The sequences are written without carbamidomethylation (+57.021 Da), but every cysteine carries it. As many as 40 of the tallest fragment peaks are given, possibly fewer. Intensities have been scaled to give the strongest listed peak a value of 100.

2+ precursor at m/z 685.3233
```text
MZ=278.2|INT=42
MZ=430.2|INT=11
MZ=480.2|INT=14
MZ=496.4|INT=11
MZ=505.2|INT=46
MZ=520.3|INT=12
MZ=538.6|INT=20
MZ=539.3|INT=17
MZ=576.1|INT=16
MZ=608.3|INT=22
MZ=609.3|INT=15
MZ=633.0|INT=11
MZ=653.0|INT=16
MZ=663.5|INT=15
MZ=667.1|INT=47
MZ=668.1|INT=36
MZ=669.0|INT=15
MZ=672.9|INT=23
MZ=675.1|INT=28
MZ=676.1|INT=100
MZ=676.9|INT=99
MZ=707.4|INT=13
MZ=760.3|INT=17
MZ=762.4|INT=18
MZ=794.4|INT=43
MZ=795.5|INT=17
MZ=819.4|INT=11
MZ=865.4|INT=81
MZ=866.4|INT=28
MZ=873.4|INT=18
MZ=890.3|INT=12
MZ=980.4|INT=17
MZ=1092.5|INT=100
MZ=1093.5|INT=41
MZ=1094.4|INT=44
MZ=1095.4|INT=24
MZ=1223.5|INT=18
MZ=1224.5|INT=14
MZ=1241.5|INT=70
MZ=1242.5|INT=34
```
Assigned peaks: {"278.2": "y(2) +MK", "480.2": "y(4) +SD", "608.3": "y(5) +Q", "707.4": "y(6) +V", "794.4": "y(7) +S", "865.4": "y(8) +A", "980.4": "y(9) +D", "1094.4": "y(10) +N", "1241.5": "y(11) +F", "505.2": "b(4)", "576.1": "b(5) +A", "762.4": "b(7) +SV", "890.3": "b(8) +Q", "1092.5": "b(10) +SD", "1223.5": "b(11) +M", "873.4": "b(8)-NH3", "676.1": "precursor-H2O²⁺", "795.5": "y(7) iso1", "866.4": "y(8) iso1", "1093.5": "b(10) iso1", "1095.4": "y(10) iso1", "1242.5": "y(11) iso1"}
Best match: KFNDASVQSDMK
Chance of being right: 99%
Also possible: none found
PTMs: none | Molecular formula: C57H92N16O21S | Calculated monoisotopic mass: 1368.6344 Da | Precursor mass error: -1.7 ppm | Matched intensity: 66% | Bond coverage: 10 of 11 | Neutral mass: 1368.632 Da | Order not shown by the fragments: S9-D10

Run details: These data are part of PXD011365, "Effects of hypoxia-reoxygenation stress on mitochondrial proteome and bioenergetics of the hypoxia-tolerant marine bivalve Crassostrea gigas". Material from Magallana gigas was analysed. Recorded for this sample: material: gill mitochondria; extract: phosphoprotein-enriched mitochondrial proteins. Enzyme used for proteolysis: trypsin. The experiment used CID for fragmentation. The fragment scans are low resolution (about ±0.5 m/z).